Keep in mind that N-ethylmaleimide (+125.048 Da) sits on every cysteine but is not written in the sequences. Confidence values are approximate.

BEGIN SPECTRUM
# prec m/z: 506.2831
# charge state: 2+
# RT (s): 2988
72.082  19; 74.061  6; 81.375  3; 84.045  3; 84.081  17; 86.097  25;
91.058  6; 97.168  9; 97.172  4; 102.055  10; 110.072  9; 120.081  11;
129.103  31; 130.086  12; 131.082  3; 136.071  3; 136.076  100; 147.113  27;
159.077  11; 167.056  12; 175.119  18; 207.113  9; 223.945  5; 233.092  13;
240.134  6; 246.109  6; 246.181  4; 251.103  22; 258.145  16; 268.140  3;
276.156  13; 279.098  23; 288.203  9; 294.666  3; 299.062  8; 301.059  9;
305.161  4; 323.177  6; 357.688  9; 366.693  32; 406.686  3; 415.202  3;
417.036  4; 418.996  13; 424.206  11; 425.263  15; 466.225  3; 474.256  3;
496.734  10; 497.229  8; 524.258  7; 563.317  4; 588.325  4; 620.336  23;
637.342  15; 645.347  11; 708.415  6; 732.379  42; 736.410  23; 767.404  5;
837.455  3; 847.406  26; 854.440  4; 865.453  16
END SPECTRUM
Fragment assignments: 129.103 is y1-H2O, 147.113 is y1, 86.097 is Imm-L/I, 736.410 is b7, 72.082 is Imm-V, 84.081 is Imm-K-NH3, 258.145 is y2-H2O, 865.453 is b8, 637.342 is b6, 276.156 is y2, 130.086 is y1-NH3, 102.055 is Imm-E, 524.258 is b5, 708.415 is a7, 268.140 is b2, 837.455 is a8, 84.045 is a1
Suggested sequence: [-17.0265]-QRANALVEK
Confidence: very high, 99%
Chemical formula: C43H74N14O14
Explained intensity: 31%
Bond coverage: 5 of 8
Protein match: Nucleoprotein TPR (Mgtor, A1Z8P9)
Residues: 1345-1353
Measured neutral mass: 1010.552 Da
Order taken from the database: Q1-R2, A3-A5
Looks chimeric with: YDSGYHLR (2+, m/z 505.74): 175.119 is y1, 279.098 is b2, 288.203 is y2, 425.263 is y3, 588.325 is y4, 645.347 is y5, 732.379 is y6, 847.406 is y7

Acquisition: Origin (species): Drosophila melanogaster. Recorded for this sample: strain: S2R+; material: cells; genotype: control knockdown (lacZ dsRNA). Protease: trypsin. Peptides were fragmented with HCD and the spectra were recorded on Q Exactive Plus.